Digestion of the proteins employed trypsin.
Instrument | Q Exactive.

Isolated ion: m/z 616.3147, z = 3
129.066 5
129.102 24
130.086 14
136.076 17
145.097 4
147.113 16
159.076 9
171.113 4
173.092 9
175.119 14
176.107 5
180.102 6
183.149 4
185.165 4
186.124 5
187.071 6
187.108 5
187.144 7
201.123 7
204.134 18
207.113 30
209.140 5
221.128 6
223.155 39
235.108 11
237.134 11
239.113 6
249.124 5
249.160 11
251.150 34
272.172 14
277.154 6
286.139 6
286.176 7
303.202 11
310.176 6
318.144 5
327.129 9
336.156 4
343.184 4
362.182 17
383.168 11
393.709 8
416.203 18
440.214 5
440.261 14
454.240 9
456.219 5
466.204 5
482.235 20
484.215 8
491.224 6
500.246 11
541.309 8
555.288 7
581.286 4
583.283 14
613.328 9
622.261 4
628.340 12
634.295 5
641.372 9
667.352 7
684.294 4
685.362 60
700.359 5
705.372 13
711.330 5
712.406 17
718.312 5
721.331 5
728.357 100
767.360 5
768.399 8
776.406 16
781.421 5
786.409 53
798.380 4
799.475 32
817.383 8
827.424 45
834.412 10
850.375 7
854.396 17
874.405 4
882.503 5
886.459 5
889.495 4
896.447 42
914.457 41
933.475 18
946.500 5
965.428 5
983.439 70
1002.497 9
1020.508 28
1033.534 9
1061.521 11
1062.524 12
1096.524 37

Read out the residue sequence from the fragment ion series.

The precursor m/z of 616.3147 at charge 3+ translates to a neutral mass of 1845.922 Da.

In the y series, reading runs from the C-terminus and begins at water plus a proton (19.018):
y1 147.113: +128.095 = K
y2 204.134: +57.021 = G
y3 303.202: +99.068 = V
y4 440.261: +137.059 = H
y5 541.309: +101.048 = T
y6 628.340: +87.031 = S
y7 685.362: +57.022 = G
y8 786.409: +101.047 = T
y9 933.475: +147.066 = F
y10 1020.508: +87.033 = S
Delta (MH+ - last y): 826.42 = residues left unassigned

b ions in order from the N-terminus, measured from a proton (1.007):
b 500.246: +499.239 = residues left unassigned
b 728.357: +228.111 = a gap that may be D + L/I, or E + V, or M + P (this step gives no order)
b 827.424: +99.067 = V
b 914.457: +87.033 = S
b 1061.521: +147.064 = F

So far the sequence reads [499.239 Da][228.111 Da]VSFTGSTHVGK, with masses in place of the unread parts.

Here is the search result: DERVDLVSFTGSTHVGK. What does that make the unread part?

- DERV: calculated 499.239, observed 499.239
- DL: calculated 228.111, observed 228.111
Total: 1845.922 Da calculated, 1845.922 Da from the precursor.

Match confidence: secure
Fragment ions: y(1)-H2O 129.102, y(1)-NH3 130.086, y(1) 147.113, int(TG) 159.076, y(2)-H2O 186.124, y(2)-NH3 187.108, y(2) 204.134, int(SF-CO) 207.113, int(HV-CO) 209.140, int(FT-CO) 221.128, int(SF) 235.108, int(HV) 237.134, int(TH) 239.113, int(FT) 249.124, y(3)-NH3 286.176, y(3) 303.202, int(SFT-H2O) 318.144, int(SFT) 336.156, y(7)^2 343.184, b(3)-H2O 383.168, y(8)^2 393.709, y(4) 440.261, b(4)-H2O 482.235, b(4) 500.246, y(5) 541.309, y(6) 628.340, y(7)-H2O 667.352, y(7) 685.362, a(6) 700.359, b(6)-NH3 711.330, b(6) 728.357, y(8)-H2O 768.399, y(8) 786.409, b(7) 827.424, a(8) 886.459, b(8)-H2O 896.447, b(8) 914.457, y(9) 933.475, y(10)-H2O 1002.497, y(10) 1020.508, a(9) 1033.534, b(9) 1061.521, b(9) iso1 1062.524